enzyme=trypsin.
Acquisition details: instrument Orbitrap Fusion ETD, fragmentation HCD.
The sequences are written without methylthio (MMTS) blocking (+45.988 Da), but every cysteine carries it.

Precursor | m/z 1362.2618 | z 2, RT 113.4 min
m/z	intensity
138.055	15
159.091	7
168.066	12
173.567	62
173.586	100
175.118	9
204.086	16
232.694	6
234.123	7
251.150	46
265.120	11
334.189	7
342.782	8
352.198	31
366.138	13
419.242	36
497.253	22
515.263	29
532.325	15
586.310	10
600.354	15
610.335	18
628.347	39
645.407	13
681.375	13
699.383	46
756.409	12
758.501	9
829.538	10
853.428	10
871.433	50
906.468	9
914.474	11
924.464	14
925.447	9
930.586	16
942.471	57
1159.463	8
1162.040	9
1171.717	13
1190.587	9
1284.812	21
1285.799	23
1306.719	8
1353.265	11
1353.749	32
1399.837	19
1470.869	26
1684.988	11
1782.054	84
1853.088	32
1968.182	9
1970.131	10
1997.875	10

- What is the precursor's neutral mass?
  Result 2722.509 Da; calc: (m/z − 1.00728) × 2.

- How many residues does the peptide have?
  It contains 26 residues.

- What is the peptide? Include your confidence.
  {"LHTYLAGDAPTLADLAAVTALLLPFR": 0.98}

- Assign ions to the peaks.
  175.118 y1, 419.242 y3, 532.325 y4, 645.407 y5, 758.501 y6, 829.538 y7, 930.586 y8, 1171.717 y11, 1284.812 y12, 1399.837 y13, 1470.869 y14, 1684.988 y16, 1782.054 y17, 1853.088 y18, 251.150 b2, 352.198 b3, 515.263 b4, 628.347 b5, 699.383 b6, 756.409 b7, 871.433 b8, 942.471 b9, 334.189 b3-H2O, 497.253 b4-H2O, 610.335 b5-H2O, 681.375 b6-H2O, 853.428 b8-H2O, 924.464 b9-H2O, 600.354 a5, 914.474 a9, 1353.265 prec-H2O++, 1353.749 prec-NH3++, 265.120 int. TY